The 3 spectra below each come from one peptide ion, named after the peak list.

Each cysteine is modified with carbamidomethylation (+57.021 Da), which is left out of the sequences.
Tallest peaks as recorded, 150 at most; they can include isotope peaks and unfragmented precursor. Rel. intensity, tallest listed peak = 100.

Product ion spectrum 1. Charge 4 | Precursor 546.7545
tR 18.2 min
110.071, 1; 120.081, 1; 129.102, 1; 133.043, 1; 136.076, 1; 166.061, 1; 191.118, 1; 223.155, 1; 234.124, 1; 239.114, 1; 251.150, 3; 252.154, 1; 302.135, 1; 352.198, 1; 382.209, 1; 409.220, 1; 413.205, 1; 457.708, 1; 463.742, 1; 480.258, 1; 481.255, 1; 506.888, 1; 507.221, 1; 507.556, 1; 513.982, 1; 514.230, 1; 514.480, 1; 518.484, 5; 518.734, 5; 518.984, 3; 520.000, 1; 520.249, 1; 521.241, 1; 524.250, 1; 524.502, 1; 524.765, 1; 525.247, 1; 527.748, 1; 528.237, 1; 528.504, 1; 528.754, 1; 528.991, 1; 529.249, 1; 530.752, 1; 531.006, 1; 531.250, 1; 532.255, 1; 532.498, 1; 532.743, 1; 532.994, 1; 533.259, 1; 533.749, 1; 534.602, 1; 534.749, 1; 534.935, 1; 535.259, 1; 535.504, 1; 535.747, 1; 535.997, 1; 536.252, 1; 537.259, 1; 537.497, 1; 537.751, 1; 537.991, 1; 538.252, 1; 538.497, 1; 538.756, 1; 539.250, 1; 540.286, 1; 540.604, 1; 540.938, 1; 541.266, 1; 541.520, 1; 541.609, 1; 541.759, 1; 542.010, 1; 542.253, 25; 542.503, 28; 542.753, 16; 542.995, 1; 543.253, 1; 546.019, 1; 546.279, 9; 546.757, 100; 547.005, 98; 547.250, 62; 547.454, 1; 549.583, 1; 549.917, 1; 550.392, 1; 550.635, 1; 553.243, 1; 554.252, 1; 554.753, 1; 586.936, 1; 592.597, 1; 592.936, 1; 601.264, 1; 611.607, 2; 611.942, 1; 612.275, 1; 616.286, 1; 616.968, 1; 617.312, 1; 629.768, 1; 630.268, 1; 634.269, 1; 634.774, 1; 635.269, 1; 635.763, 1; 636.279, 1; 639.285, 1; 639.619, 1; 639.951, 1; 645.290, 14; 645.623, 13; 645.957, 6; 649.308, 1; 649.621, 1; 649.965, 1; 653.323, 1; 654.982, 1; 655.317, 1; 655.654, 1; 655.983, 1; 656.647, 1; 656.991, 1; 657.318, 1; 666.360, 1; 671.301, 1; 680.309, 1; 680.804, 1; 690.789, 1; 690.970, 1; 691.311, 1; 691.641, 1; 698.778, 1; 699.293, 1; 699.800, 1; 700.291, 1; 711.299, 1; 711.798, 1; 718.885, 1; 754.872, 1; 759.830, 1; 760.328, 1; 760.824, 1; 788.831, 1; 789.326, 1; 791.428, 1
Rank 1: IHTGEKPYGCSECGKAFSR
Probability correct: 90%
Other contenders: none
Formula: C92H142N28O30S2
Theoretical neutral mass: 2182.9888 Da
Order not shown by the fragments: S11-E12, C13-G14, F17-R19
Matched peaks:
mz,ion
110.071,imm(H)
120.081,imm(F)
133.043,imm(C(cam))
136.076,imm(Y)
223.155,a2
239.114,int. HT
251.150,b2
252.154,b2 iso1
352.198,b3
382.209,b7(2+)
409.220,b4
413.205,y7(2+)
463.742,b8(2+)
480.258,y4
506.888,y13(3+)
507.221,y13(3+) iso1
507.556,y13(3+) iso2
518.484,y18(4+)
518.734,y18(4+) iso1
518.984,y18(4+) iso2
520.249,b5-H2O
521.241,y9(2+)
542.253,prec-H2O(4+)
542.503,prec-NH3(4+)
542.753,prec-NH3(4+) iso1
546.757,prec(4+)
547.005,prec(4+) iso1
549.583,y14(3+)
549.917,y14(3+) iso1
592.597,b16(3+)
592.936,b16(3+) iso1
601.264,y10(2+)
611.607,y16(3+)
611.942,y16(3+) iso1
612.275,y16(3+) iso2
629.768,y11(2+)
630.268,y11(2+) iso1
645.290,y17(3+)
645.623,y17(3+) iso1
645.957,y17(3+) iso2
666.360,b6
671.301,b12-H2O(2+)
680.309,b12(2+)
690.970,y18(3+)
691.311,y18(3+) iso1
691.641,y18(3+) iso2
711.299,y12(2+)
711.798,y12(2+) iso1
759.830,y13(2+)
760.328,y13(2+) iso1
760.824,y13(2+) iso2
788.831,b14(2+)
789.326,b14(2+) iso1

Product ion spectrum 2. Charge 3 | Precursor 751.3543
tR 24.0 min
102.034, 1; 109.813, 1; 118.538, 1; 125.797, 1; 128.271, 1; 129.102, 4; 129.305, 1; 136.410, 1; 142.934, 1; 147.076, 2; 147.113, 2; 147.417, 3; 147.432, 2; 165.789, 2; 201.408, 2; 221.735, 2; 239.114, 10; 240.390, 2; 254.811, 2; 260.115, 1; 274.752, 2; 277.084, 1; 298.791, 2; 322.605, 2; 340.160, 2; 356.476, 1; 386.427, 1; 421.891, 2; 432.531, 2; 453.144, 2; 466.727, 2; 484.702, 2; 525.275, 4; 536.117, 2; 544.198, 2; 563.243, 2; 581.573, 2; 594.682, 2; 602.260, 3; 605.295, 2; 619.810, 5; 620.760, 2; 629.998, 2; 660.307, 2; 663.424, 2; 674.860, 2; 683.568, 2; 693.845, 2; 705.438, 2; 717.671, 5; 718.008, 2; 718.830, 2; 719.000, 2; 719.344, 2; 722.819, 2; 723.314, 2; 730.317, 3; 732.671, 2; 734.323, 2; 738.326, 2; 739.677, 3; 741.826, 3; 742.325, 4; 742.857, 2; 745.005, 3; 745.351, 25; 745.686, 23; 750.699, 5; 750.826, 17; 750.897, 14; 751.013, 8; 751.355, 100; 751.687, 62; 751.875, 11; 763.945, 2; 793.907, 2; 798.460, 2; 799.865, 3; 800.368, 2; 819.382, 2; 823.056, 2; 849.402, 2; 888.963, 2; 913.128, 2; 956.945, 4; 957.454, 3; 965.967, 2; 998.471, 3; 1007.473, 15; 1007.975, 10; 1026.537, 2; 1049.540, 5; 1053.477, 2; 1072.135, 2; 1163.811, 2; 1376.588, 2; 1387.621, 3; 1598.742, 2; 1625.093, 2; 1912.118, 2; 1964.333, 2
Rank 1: THTGEKPYECPECGKAFLK
Probability correct: 90%
Other contenders: none
Formula: C98H150N26O31S2
Theoretical neutral mass: 2251.0402 Da
Order not shown by the fragments: G4-K6, P7-E9, P11-C13, G14-L18
Matched peaks:
mz,ion
129.102,y1-H2O
147.113,y1
239.114,b2
340.160,b3
453.144,int. YEC
525.275,y9(2+)
602.260,b10(2+)
605.295,y10(2+)
663.424,y6
717.671,y18(3+)
718.008,y18(3+) iso1
742.325,y12-H2O(2+)
745.351,prec-H2O(3+)
745.686,prec-H2O(3+) iso1
751.355,prec(3+)
751.687,prec(3+) iso1
799.865,y13(2+)
800.368,y13(2+) iso1
956.945,y16(2+)
957.454,y16(2+) iso1
998.471,y17-H2O(2+)
1007.473,y17(2+)
1007.975,y17(2+) iso1
1049.540,y9
1053.477,b18(2+)
1598.742,y13

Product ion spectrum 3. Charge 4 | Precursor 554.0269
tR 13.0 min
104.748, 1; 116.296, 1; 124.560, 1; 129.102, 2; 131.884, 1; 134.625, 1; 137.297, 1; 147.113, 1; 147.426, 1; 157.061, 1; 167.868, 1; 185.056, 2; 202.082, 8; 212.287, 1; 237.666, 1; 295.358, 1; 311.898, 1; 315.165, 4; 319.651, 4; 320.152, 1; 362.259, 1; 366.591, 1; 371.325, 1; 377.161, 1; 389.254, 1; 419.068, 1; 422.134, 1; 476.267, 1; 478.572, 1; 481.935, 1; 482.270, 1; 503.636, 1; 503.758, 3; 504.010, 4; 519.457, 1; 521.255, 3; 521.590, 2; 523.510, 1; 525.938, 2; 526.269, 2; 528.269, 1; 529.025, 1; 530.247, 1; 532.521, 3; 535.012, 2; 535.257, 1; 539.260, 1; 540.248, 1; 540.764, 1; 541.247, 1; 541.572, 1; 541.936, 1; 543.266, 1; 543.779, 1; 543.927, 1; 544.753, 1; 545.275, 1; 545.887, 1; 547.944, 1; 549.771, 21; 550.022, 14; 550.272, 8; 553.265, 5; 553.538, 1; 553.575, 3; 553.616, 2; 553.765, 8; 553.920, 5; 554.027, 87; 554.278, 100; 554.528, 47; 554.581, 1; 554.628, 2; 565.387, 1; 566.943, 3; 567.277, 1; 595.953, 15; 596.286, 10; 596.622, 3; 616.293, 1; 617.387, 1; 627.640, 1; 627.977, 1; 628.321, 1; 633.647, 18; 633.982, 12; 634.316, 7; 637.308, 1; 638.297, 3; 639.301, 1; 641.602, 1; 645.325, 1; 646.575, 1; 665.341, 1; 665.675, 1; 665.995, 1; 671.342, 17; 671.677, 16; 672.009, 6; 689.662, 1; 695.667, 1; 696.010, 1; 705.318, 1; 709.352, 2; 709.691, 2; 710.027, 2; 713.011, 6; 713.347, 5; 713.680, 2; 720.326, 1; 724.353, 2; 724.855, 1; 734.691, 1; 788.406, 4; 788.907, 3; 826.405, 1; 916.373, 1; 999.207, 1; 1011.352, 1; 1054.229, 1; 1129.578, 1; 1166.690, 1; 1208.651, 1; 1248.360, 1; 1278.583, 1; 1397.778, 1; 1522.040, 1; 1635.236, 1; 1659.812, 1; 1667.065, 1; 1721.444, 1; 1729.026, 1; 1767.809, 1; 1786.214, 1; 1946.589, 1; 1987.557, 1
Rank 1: SNLISHQRTHSGEKPYACK
Probability correct: 99%
Other contenders: none
Formula: C93H149N31O30S
Theoretical neutral mass: 2212.0807 Da
Order not shown by the fragments: R8-E13, Y16-C18
Matched peaks:
mz,ion
129.102,y1-H2O
147.113,y1
185.056,b2-NH3
202.082,b2
315.165,b3
319.651,y5(2+)
320.152,y5(2+) iso1
478.572,y12(3+)
503.758,y17(4+)
504.010,y17(4+) iso1
521.255,y13(3+)
521.590,y13(3+) iso1
525.938,b14(3+)
526.269,b14(3+) iso1
541.247,y4
549.771,prec-NH3(4+)
550.022,prec-NH3(4+) iso1
550.272,prec-NH3(4+) iso2
554.027,prec(4+)
554.278,prec(4+) iso1
554.528,prec(4+) iso2
566.943,y14(3+)
567.277,y14(3+) iso1
595.953,y15(3+)
596.286,y15(3+) iso1
596.622,y15(3+) iso2
633.647,y16(3+)
633.982,y16(3+) iso1
634.316,y16(3+) iso2
638.297,y5
639.301,y5 iso1
671.342,y17(3+)
671.677,y17(3+) iso1
672.009,y17(3+) iso2
689.662,b18(3+)
709.352,y18(3+)
709.691,y18(3+) iso1
710.027,y18(3+) iso2
724.353,b13(2+)
724.855,b13(2+) iso1
788.406,b14(2+)
788.907,b14(2+) iso1

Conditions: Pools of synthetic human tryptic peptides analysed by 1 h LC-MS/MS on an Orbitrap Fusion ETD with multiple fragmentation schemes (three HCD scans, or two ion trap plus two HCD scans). Sample conditions: run type: standard. Dissociation method: HCD. Origin: chemical peptide synthesis.